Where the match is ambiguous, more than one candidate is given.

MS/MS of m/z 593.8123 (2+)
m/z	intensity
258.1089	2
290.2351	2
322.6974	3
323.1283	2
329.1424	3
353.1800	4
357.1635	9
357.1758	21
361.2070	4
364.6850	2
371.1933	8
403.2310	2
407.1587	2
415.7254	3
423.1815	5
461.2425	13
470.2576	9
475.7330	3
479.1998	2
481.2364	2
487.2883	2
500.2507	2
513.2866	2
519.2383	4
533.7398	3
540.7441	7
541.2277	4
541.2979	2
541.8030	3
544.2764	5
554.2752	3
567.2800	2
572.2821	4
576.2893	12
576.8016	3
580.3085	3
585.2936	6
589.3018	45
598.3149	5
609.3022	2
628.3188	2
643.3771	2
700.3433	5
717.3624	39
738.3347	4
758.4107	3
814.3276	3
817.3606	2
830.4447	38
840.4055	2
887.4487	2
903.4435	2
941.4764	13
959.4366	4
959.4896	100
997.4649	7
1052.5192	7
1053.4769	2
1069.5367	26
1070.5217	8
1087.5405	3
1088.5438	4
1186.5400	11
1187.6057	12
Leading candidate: VQELQQQSAR
ID confidence: 99%
Other candidates: none found
PTMs: none; Chemical formula: C48H83N17O18; Calculated mass: 1185.6102 Da; Intensity explained: 70%; Backbone bonds with an ion: 7 of 9; Measured neutral mass: 1185.610 Da; Residues the ladder does not order: Q7-S8, A9-R10
Labelled peaks:
internal QE 258.1089
internal QEL-H2O 353.1800
b3 357.1758
internal QEL 371.1933
y7 2+ 415.7254
y4 461.2425
b4 470.2576
y9 2+ 544.2764
y5-NH3 572.2821
b5-H2O 580.3085
p-NH3 2+ 585.2936
y5 589.3018
b5 598.3149
y6-NH3 700.3433
y6 717.3624
y7 830.4447
b8 941.4764
y8 959.4896
y9-H2O 1069.5367
y9-NH3 1070.5217
y9 1087.5405
y9 isotope 1088.5438

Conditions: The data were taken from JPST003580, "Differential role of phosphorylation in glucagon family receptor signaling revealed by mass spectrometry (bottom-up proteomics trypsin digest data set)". The biological source of the sample is Homo sapiens. Recorded for this sample: strain: FreeStyle 293-F; material: cells; treatment: glucagon (1-29); dose: 1 µM; time: 10 min. Protein cleavage by trypsin.